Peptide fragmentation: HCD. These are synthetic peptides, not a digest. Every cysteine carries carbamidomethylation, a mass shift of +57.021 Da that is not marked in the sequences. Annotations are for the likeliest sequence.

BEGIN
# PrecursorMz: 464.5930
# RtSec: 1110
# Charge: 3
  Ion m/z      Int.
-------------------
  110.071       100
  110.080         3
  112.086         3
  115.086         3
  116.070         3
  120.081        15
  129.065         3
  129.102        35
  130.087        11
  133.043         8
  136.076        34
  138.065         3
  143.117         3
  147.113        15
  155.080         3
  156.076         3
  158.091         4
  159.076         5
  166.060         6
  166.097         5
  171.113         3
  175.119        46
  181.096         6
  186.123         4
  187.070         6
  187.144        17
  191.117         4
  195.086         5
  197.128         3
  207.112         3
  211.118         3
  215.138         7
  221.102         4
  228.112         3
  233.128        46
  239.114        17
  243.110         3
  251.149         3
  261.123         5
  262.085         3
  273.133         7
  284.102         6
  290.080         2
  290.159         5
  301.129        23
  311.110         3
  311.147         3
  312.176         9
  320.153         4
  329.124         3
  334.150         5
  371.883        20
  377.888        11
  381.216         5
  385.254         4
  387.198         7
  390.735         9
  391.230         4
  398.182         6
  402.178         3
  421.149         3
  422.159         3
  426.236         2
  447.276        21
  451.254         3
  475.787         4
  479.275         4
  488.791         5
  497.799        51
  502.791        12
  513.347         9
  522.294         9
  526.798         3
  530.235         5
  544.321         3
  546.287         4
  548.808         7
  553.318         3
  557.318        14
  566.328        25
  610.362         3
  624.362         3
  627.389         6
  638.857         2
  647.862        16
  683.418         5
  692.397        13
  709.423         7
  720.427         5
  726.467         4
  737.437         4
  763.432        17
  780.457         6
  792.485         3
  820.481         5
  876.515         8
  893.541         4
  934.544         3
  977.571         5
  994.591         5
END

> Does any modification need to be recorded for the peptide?
No, there is none to report.

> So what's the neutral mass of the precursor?
Neutral mass = 3 × (m/z − 1.00728) = 1390.757 Da.

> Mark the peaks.
175.119 = y1 +R; 312.176 = y2 +H; 709.423 = y6; 780.457 = y7 +A; 390.735 = y7^2; 893.541 = y8 +L; 447.276 = y8^2; 994.591 = y9 +T; 497.799 = y9^2; 566.328 = y10^2 +H; 377.888 = y10^3; 647.862 = y11^2 +Y; 261.123 = b2 +PY; 398.182 = b3 +H; 158.091 = y1-17; 451.254 = y3-17; 522.294 = y4-17; 692.397 = y6-17; 763.432 = y7-17; 876.515 = y8-17; 977.571 = y9-17; 488.791 = y9-18^2; 557.318 = y10-18^2; 638.857 = y11-18^2; 243.110 = b2-18; 233.128 = a2; 129.065 = internal-AG; 143.117 = internal-GL-28; 171.113 = internal-GL; 187.144 = internal-TL-28; 197.128 = internal-TL-18; 211.118 = internal-HT-28; 215.138 = internal-TL; 221.102 = internal-HT-18; 239.114 = internal-HT; 273.133 = internal-YH-28; 301.129 = internal-YH; 402.178 = internal-YHT; 110.071 = immonium H; 112.086 = immonium R-17; 136.076 = immonium Y

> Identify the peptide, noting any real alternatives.
PYHTLAGLARHR
Match confidence: confident